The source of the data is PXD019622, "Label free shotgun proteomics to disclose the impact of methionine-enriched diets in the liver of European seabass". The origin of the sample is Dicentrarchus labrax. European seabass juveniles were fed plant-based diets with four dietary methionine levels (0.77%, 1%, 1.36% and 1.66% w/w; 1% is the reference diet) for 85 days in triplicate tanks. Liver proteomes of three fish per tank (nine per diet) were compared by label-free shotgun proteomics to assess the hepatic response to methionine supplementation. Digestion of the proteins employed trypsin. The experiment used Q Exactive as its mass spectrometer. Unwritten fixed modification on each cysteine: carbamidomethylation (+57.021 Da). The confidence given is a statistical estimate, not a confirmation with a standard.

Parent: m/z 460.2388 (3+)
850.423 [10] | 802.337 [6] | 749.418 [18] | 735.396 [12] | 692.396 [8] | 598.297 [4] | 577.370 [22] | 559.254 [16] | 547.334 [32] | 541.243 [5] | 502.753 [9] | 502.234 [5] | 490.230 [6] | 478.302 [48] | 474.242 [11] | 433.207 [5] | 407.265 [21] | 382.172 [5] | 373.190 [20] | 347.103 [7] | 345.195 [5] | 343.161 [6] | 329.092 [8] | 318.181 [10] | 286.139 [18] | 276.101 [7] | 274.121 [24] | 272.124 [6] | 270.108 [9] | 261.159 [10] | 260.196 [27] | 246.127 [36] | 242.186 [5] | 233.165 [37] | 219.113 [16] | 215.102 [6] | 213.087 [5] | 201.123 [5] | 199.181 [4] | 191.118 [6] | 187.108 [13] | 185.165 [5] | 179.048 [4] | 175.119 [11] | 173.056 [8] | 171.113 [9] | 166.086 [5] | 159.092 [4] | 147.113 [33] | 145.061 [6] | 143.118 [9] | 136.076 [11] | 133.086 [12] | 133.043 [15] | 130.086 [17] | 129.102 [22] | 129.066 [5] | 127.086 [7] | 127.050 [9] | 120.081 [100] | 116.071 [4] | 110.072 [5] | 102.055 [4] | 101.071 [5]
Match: CLVEGAGDVAFIK
Confidence: high
Alternative assignments: n/a
Error: -1.2 ppm
Matched intensity: 75%
Observed mass: 1377.695 Da
Stretches of unproven order: C1-L2
Annotated peaks:
850.423 [10] = ? | 802.337 [6] = b(8) | 749.418 [18] = y(7) | 735.396 [12] = ? | 692.396 [8] = y(6) | 598.297 [4] = ? | 577.370 [22] = y(5) | 559.254 [16] = b(5) | 547.334 [32] = ? | 541.243 [5] = b(5)-H2O | 502.753 [9] = ? | 502.234 [5] = b(4) | 490.230 [6] = ? | 478.302 [48] = y(4) | 474.242 [11] = ? | 433.207 [5] = int DVAF | 407.265 [21] = y(3) | 382.172 [5] = ? | 373.190 [20] = b(3) | 347.103 [7] = ? | 345.195 [5] = a(3) | 343.161 [6] = int AGDV | 329.092 [8] = ? | 318.181 [10] = int VAF | 286.139 [18] = int VEG | 276.101 [7] = ? | 274.121 [24] = b(2) | 272.124 [6] = int GDV | 270.108 [9] = ? | 261.159 [10] = int FI | 260.196 [27] = y(2) | 246.127 [36] = a(2) | 242.186 [5] = y(2)-H2O | 233.165 [37] = int FI-CO | 219.113 [16] = int AF | 215.102 [6] = int DV | 213.087 [5] = ? | 201.123 [5] = ? | 199.181 [4] = ? | 191.118 [6] = int AF-CO | 187.108 [13] = int DV-CO | 185.165 [5] = ? | 179.048 [4] = ? | 175.119 [11] = ? | 173.056 [8] = int GD | 171.113 [9] = int VA | 166.086 [5] = ? | 159.092 [4] = ? | 147.113 [33] = y(1) | 145.061 [6] = int GD-CO | 143.118 [9] = int VA-CO | 136.076 [11] = ? | 133.086 [12] = ? | 133.043 [15] = a(1) | 130.086 [17] = y(1)-NH3 | 129.102 [22] = y(1)-H2O | 129.066 [5] = int GA | 127.086 [7] = ? | 127.050 [9] = ? | 120.081 [100] = Imm-F | 116.071 [4] = ? | 110.072 [5] = ? | 102.055 [4] = Imm-E | 101.071 [5] = int GA-CO